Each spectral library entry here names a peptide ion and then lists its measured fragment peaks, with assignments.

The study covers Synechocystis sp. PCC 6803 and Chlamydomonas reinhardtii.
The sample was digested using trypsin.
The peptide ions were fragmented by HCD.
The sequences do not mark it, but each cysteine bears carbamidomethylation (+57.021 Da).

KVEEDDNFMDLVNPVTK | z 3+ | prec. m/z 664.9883
120.081, 84 "immonium F"
125.466, 7
126.115, 7
127.050, 8
129.102, 21 "y1-H2O"
130.085, 8 "y1-NH3"
136.075, 16
172.072, 10
193.729, 9
194.408, 8
226.269, 100
226.285, 47
229.118, 12 "VE internal"
248.160, 14 "y2"
311.171, 13 "VNP internal"
316.739, 8
412.445, 8
444.281, 45 "y4"
558.323, 38 "y5"
613.329, 32
657.391, 50 "y6"
658.870, 9
723.902, 10
770.480, 24 "y7"
780.434, 9
813.325, 19 "b7-NH3"
830.352, 44 "b7"
854.498, 16
885.501, 66 "y8"
949.418, 11 "a8"
967.588, 16
977.422, 32 "b8"
1016.540, 10 "y9"
1017.545, 12 "y9 isotope"
1206.471, 11
1223.486, 35 "b10"
1430.805, 10
Probability: 99%

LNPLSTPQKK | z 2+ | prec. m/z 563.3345
129.102, 12 "y1-H2O"
141.102, 4
145.806, 4
147.112, 11 "y1"
159.091, 9
170.059, 6
173.092, 12
183.113, 25
183.149, 33 "PL-CO internal"
184.052, 4
185.285, 4
200.139, 11 "a2"
201.087, 10
211.107, 24 "b2-NH3"
211.144, 17 "PL internal"
212.103, 4 "NP internal"
226.119, 11 "PQ internal"
226.275, 63
228.134, 45 "b2"
234.167, 4
249.671, 4
275.208, 7 "y2"
298.177, 5 "PLS internal"
312.268, 4
325.186, 5 "b3"
354.213, 14 "PQK internal"
440.765, 6 "y8-H2O(2+)"
441.269, 8
449.771, 86 "y8(2+)"
470.039, 4
489.779, 5
500.320, 27 "y4"
506.790, 6 "y9(2+)"
507.293, 8 "b5-H2O"
601.366, 12 "y5"
656.918, 4
670.388, 5 "y6-H2O"
688.397, 77 "y6"
725.384, 7
752.427, 9
801.481, 26 "y7"
809.331, 7
898.534, 100 "y8"
925.456, 11
1023.560, 6
1042.667, 4
Probability: 99%

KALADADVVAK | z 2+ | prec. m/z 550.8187
124.599, 4
129.102, 100 "y1-H2O"
130.086, 14 "y1-NH3"
147.113, 23 "y1"
155.117, 7
183.113, 14 "b2-NH3"
197.165, 5
200.139, 11 "b2"
218.150, 30 "y2"
226.270, 52
226.286, 10
286.140, 6 "ADV internal"
295.214, 5 "b3-H2O"
313.223, 9 "b3"
317.218, 15 "y3"
373.136, 6 "ADAD internal"
407.674, 5
414.630, 4
416.286, 13 "y4"
472.205, 7
486.214, 5
498.215, 5
553.256, 5
557.254, 6
571.275, 9
584.808, 5
585.286, 7
602.349, 11 "y6"
642.305, 6
656.324, 6
668.323, 5 "b7-NH3"
685.351, 21 "b7"
717.376, 15 "y7"
784.418, 31 "b8"
788.411, 42 "y8"
883.487, 11 "b9"
901.498, 40 "y9"
972.533, 47 "y10"
985.251, 4
Probability: 99%